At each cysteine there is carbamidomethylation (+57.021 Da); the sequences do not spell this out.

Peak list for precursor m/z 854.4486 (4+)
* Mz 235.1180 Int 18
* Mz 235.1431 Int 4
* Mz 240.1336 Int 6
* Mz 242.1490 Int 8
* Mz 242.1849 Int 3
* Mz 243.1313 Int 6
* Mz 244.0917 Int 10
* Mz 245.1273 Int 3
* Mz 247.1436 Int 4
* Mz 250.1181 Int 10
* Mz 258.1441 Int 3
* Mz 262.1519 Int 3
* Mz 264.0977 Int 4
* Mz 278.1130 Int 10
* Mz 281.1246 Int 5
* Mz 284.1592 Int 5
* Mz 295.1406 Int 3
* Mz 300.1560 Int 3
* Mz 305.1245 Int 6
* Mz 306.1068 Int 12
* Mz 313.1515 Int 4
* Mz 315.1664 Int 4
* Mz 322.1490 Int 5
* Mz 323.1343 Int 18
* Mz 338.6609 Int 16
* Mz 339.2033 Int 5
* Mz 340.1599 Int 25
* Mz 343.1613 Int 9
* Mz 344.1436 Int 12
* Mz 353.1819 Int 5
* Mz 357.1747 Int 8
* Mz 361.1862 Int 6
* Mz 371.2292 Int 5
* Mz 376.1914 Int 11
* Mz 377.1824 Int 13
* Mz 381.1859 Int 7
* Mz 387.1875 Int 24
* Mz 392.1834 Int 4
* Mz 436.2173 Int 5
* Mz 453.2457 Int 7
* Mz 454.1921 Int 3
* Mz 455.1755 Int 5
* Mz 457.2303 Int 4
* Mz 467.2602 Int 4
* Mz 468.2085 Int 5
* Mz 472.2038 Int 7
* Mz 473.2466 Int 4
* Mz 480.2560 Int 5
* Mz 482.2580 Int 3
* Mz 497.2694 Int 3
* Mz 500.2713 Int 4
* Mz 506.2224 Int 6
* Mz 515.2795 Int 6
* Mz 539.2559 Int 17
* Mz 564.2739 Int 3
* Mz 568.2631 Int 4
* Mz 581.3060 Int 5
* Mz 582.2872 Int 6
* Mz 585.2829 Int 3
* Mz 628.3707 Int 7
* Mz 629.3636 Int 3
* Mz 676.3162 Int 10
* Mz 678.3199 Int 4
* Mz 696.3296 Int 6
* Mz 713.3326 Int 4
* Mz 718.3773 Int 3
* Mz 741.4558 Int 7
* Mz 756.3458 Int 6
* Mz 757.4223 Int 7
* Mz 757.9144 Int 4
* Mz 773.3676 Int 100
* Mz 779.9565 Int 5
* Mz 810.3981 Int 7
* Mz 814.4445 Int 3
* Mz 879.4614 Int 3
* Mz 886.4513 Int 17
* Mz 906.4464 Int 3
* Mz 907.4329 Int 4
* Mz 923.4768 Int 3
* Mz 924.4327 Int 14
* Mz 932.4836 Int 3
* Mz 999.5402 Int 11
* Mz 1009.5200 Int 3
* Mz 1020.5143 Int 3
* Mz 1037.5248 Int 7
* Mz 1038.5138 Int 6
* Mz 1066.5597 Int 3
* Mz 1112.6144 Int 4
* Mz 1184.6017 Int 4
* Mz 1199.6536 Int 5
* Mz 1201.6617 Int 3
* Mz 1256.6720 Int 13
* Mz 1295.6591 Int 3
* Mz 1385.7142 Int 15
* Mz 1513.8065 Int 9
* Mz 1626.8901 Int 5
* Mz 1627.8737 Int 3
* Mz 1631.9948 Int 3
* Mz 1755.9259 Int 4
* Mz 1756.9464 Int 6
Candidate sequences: {"NPQLQDLDIFVNYVEIKEGSLLLPHYNSR": "99%"}
Modifications: none; Calculated mass: 3413.7620 Da; Cleavages seen: 22 of 28; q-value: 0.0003; Measured neutral mass: 3413.765 Da; Residues the ladder does not order: N1-Q3, L7-D8, N12-V14, S28-R29
Interpreted peaks:
773.3676,y(6)
340.1599,b(3)
387.1875,y(6)++
323.1343,b(3)-NH3
235.1180,int(PH)
539.2559,y(4)
886.4513,y(7)
338.6609,y(5)++
1385.7142,y(12)
924.4327,b(8)
1256.6720,y(11)
377.1824,int(VNY)
344.1436,int(DLD)
999.5402,y(8)
376.1914,y(3)
676.3162,y(5)
250.1181,int(NY-CO)
278.1130,int(NY)
244.0917,int(QD)
1513.8065,y(13)
357.1747,int(LQD)
242.1490,int(QL)
1037.5248,b(9)
453.2457,b(4)
472.2038,int(QDLD)
582.2872,int(PQLQD)
240.1336,int(KE-H2O)
243.1313,int(EI)
696.3296,b(6)
756.3458,y(6)-NH3
361.1862,int(FVN)
506.2224,int(NYVE)
436.2173,b(4)-NH3
322.1490,b(3)-H2O
339.2033,int(PQL)
1199.6536,y(10)
581.3060,b(5)
1626.8901,y(14)
371.2292,int(EIK)
247.1436,int(FV)
392.1834,int(YVE)
457.2303,int(DLDI)
1184.6017,b(10)
1755.9259,y(15)
678.3199,b(6)-H2O
467.2602,int(PQLQ)
1112.6144,y(9)
315.1664,int(KEG)
500.2713,y(8)++
245.1273,y(2)-NH3
258.1441,int(KE)
242.1849,int(IK)
262.1519,y(2)
564.2739,b(5)-NH3
1066.5597,y(18)++

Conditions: Protease used: trypsin. The peptide ions were fragmented by HCD.